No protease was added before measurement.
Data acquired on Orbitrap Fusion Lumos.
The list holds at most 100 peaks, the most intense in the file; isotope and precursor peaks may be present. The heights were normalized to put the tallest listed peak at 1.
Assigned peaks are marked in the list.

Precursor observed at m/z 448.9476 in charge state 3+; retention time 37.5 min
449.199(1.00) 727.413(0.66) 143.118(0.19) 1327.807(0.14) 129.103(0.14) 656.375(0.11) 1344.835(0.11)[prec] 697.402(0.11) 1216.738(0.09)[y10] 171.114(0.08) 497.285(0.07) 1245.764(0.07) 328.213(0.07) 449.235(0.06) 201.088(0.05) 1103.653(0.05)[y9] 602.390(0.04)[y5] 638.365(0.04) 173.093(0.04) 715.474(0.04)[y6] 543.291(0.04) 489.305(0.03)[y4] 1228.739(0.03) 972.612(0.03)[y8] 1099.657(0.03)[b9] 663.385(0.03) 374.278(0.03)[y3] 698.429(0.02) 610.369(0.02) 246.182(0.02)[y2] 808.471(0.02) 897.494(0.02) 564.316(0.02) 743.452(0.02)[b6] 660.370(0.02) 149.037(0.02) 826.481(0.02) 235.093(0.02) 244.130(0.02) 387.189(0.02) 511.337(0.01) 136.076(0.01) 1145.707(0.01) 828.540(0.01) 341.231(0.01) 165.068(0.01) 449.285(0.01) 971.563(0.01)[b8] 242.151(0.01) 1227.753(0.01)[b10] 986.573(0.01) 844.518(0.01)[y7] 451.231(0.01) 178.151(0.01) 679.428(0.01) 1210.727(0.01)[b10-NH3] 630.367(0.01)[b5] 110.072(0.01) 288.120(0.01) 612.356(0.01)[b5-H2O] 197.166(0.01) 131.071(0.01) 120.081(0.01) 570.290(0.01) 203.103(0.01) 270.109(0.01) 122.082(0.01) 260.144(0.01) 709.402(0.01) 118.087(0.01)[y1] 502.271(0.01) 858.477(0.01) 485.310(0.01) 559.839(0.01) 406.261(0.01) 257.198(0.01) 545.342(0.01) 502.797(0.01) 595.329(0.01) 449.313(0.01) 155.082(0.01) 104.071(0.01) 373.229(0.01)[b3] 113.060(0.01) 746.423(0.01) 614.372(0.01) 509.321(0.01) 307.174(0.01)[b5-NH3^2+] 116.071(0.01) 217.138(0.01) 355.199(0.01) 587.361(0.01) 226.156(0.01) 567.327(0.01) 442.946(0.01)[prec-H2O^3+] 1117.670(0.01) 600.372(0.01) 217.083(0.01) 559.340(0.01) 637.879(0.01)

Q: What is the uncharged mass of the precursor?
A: M = (m/z − 1.00728) × 3 = 1343.821 Da.

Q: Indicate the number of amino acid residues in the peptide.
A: Length: 11 residues.

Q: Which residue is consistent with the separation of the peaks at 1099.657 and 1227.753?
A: The separation is 128.096, consistent with lysine (K) at residue mass 128.095.

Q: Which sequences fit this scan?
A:
* KLMKEILDKKV (very high)

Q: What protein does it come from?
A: Heat shock protein HSP 90-beta (HSP90AB1, P08238), residues 565 to 575; it is shared, with other genes numbering 1.

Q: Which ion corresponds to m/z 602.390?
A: Identity of m/z 602.390: y5 - the last 5 residues (LDKKV), charge 1+.